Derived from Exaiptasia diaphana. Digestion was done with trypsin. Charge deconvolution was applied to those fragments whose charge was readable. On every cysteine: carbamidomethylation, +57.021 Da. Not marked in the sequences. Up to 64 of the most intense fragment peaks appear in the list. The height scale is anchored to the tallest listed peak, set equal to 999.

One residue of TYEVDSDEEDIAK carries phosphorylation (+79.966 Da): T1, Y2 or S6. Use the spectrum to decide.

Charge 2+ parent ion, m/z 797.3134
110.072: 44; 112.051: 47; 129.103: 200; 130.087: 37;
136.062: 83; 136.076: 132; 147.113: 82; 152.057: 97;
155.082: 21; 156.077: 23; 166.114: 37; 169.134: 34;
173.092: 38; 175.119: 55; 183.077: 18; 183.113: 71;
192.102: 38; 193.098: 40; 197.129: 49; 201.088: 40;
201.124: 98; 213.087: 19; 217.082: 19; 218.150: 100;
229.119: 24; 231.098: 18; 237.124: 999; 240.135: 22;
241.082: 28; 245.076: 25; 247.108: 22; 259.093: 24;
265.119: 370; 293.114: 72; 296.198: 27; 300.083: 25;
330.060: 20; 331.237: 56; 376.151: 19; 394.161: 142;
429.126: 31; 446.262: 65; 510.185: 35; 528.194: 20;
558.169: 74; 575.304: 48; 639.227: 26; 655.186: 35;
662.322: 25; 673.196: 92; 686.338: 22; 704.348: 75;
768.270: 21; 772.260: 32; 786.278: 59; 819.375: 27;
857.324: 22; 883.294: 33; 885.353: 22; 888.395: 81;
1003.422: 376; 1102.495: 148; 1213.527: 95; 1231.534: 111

site: S6 | peptide: TYEVDS[Phospho]DEEDIAK. For b2+ at 265.119 and b3+ at 394.161, S6 gives a match and placement on Y2 gives none. The modification must be on S6, not on T1, to fit b2+ at 265.119 and b3+ at 394.161.

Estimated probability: 99%
Matched peaks: [(147.113, "y1+ +K"), (218.150, "y2+ +A"), (331.237, "y3+ +I"), (446.262, "y4+ +D"), (575.304, "y5+ +E"), (704.348, "y6+ +E"), (819.375, "y7+ +D"), (265.119, "b2+ +TY"), (394.161, "b3+ +E"), (129.103, "y1-H2O+"), (130.087, "y1-NH3+"), (201.124, "y2-NH3+"), (686.338, "y6-H2O+"), (888.395, "y8-H3PO4+"), (1003.422, "y9-H3PO4+"), (1102.495, "y10-H3PO4+"), (1231.534, "y11-H3PO4+"), (247.108, "b2-H2O+"), (376.151, "b3-H2O+"), (237.124, "a2+"), (217.082, "internal DE-CO"), (229.119, "internal EV"), (231.098, "internal EE-CO"), (241.082, "internal EE-H2O"), (245.076, "internal DE"), (259.093, "internal EE"), (293.114, "internal YE"), (136.076, "imm(Y)")]